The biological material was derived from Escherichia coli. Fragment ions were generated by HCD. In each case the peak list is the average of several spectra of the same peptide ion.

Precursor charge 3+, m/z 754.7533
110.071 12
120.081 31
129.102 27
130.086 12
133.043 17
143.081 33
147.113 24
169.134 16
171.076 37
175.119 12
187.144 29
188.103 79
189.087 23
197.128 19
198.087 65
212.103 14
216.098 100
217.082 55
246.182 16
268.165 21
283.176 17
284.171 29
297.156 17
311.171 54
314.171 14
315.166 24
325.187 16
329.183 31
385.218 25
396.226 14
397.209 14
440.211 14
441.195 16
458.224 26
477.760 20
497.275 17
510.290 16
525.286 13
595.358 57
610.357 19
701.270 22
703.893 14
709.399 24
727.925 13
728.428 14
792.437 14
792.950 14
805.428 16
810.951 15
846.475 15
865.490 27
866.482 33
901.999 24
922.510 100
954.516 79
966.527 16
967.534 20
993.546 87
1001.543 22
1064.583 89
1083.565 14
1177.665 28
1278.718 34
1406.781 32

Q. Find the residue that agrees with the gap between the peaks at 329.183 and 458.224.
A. The two peaks differ by 129.041; this matches glutamate (E), residue mass 129.043.

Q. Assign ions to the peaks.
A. 110.071: Imm-H, 129.102: y1-H2O, 130.086: y1-NH3, 143.081: int(AA), 147.113: y1, 188.103: a2, 198.087: b2-H2O, 212.103: int(NP), 216.098: b2, 284.171: y2, 311.171: b3-H2O, 314.171: int(ELA), 325.187: int(NPL), 329.183: b3, 385.218: y3, 396.226: y7-NH3 2+, 440.211: b4-H2O, 441.195: b4-NH3, 458.224: b4, 497.275: y10 2+, 595.358: y5, 703.893: y15 2+, 709.399: y6, 810.951: y17 2+, 846.475: y18 2+, 865.490: y8, 922.510: y9, 966.527: b10-H2O, 967.534: y20 2+, 993.546: y10, 1064.583: y11, 1177.665: y12, 1278.718: y13, 1406.781: y15

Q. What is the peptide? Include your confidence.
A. NTIELATLGATLAAGGVNPLTHK 99%

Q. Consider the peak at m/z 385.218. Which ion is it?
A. For m/z 385.218, the assignment is y3: the last 3 residues (THK), charge 1+.